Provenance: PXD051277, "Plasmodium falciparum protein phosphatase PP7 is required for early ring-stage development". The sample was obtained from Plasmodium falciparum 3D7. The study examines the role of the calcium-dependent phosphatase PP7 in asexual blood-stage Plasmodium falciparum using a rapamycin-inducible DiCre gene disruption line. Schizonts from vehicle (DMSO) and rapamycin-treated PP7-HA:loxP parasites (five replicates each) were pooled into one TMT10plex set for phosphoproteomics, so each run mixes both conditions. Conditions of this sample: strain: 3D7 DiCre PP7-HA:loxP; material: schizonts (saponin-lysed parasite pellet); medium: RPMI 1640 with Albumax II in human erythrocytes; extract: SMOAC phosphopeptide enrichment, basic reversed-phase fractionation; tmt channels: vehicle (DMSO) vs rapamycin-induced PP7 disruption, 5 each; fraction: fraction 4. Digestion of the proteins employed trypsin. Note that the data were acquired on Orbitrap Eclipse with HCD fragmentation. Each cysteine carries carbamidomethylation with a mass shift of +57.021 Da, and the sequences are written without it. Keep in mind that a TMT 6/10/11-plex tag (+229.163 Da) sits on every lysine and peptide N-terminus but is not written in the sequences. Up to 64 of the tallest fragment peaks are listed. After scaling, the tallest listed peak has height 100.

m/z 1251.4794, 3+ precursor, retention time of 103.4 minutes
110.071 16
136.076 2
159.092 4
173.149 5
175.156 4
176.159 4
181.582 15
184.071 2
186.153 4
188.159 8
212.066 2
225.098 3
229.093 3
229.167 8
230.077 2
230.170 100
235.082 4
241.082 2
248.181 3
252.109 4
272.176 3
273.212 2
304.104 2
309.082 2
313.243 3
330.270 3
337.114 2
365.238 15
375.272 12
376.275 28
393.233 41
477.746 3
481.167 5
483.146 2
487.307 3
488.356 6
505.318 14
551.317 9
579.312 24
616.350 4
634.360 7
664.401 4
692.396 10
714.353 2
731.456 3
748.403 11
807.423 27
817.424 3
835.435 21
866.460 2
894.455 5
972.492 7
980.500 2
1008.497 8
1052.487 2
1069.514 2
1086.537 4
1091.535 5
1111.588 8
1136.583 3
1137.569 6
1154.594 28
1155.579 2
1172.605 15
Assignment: YWIDSNT(ph)S(ph)S(ph)DNDNNNNNNDNHSNEEK
Conf.: strong
PTMs: phosphorylation on T7, phosphorylation on S8 and phosphorylation on S9; Molecular formula: C136[13C]8H215N42[15N]2O68P3; Intensity explained: 70%; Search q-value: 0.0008; Protein: Uncharacterized protein (PF3D7_0923400, Q8I2S2); Protein positions: 647-672; Protein's organism: Plasmodium falciparum; Neutral mass: 3751.416 Da; Order not shown by the fragments: T7-D19
Fragment ions: 230.17 (intact tag); 393.23 (b1); 376.28 (y1); 807.42 (b4); 579.31 (b2); 835.44 (y5); 110.07 (immonium H); 365.24 (a1); 505.32 (y2); 748.40 (y4); 692.40 (b3); 551.32 (a2); 1008.50 (b6); 634.36 (y3); 972.49 (y6); 894.46 (b5); 1091.54 (b7-H3PO4); 664.40 (a3); 159.09 (immonium W); 252.11 (NH internal); 616.35 (y3-H2O); 1086.54 (y7); 817.42 (y5-H2O); 487.31 (y2-H2O); 477.75 (y6-H2O²⁺); 229.09 (NN internal); 225.10 (HS internal); 136.08 (immonium Y); 230.08 (DN internal); 980.50 (a6); 1069.51 (y7-NH3); 866.46 (a5)